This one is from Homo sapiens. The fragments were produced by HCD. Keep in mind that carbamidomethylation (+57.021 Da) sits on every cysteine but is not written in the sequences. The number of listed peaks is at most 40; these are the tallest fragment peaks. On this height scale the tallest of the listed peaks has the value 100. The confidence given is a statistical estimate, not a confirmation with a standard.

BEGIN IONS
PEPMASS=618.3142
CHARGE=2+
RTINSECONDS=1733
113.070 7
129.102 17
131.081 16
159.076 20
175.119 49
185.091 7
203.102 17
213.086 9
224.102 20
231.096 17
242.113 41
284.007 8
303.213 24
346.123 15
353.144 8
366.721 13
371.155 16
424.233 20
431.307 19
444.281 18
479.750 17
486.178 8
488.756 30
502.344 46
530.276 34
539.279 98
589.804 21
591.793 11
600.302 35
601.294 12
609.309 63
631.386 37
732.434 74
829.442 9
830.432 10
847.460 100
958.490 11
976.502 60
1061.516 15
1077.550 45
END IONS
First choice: GTTEDTEAKKR (confidence 0.99)
Elemental formula: C49H86N16O21
Stretches of unproven order: none
Peak assignments:
m/z 131.08: a2
m/z 159.08: b2
m/z 175.12: y1
m/z 185.09: int TT-H2O
m/z 203.10: int TT
m/z 213.09: int TE-H2O
m/z 231.10: int TE
m/z 242.11: b3-H2O
m/z 303.21: y2
m/z 346.12: int TED
m/z 366.72: y6²⁺
m/z 371.16: b4-H2O
m/z 424.23: y7²⁺
m/z 431.31: y3
m/z 479.75: y8-H2O²⁺
m/z 486.18: b5-H2O
m/z 488.76: y8²⁺
m/z 502.34: y4
m/z 530.28: y9-H2O²⁺
m/z 539.28: y9²⁺
m/z 589.80: y10²⁺
m/z 609.31: parent-H2O²⁺
m/z 631.39: y5
m/z 732.43: y6
m/z 829.44: y7-H2O
m/z 830.43: y7-NH3
m/z 847.46: y7
m/z 958.49: y8-H2O
m/z 976.50: y8
m/z 1061.52: b10
m/z 1077.55: y9